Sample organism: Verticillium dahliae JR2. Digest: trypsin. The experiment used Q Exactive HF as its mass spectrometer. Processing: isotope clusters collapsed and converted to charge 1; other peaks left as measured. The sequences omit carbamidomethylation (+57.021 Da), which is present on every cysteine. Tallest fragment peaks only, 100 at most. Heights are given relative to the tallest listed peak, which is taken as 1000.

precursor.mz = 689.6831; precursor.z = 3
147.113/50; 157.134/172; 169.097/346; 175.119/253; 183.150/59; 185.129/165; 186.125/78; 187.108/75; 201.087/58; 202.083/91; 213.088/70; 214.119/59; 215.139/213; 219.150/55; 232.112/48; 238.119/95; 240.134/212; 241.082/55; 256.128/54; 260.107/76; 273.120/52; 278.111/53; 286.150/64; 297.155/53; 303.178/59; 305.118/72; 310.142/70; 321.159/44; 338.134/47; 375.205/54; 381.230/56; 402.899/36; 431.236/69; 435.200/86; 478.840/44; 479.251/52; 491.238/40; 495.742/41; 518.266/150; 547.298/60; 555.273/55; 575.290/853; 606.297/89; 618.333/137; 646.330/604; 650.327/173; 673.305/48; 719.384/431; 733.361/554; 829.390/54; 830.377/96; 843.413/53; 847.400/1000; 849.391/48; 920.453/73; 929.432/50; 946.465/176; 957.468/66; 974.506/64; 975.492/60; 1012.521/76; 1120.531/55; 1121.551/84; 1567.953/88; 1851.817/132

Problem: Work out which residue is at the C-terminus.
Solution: R, arginine.

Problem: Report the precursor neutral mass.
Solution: That works out to 2066.027 Da: (m/z − 1.00728) × 3.

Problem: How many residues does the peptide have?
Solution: 21 amino acid residues.

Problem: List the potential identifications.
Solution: IPAQHTAPGTFVNSAGSGAQR - almost certain, 98%

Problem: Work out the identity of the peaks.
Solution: 169.097 [internal PA], 175.119 [y1], 183.150 [a2], 186.125 [internal VN-CO], 202.083 [internal NS], 214.119 [internal VN], 238.119 [internal PGT-H2O], 256.128 [internal PGT], 273.120 [internal NSA], 286.150 [y2-NH3], 297.155 [internal PAQ], 303.178 [y2], 431.236 [y4], 479.251 [b10-NH3 2+], 518.266 [y5], 547.298 [b5], 575.290 [y6], 606.297 [internal PAQHTA], 646.330 [y7], 719.384 [b7], 733.361 [y8], 830.377 [y9-NH3], 847.400 [y9], 920.453 [y19-NH3 2+], 929.432 [y10-NH3], 946.465 [y10], 957.468 [b10-NH3], 974.506 [b10]

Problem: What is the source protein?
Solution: ENTH domain-containing protein (BJF96_g74, A0AA44WRZ4), residues 488 to 508; the same sequence is also encoded elsewhere (other genes: 1).

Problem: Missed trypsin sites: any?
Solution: No.

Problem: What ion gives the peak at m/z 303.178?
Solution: m/z 303.178, ion y2, the last 2 residues (QR), charge 1+.

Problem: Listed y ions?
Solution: y1, y2, y4, y5, y6, y7, y8, y9 and y10.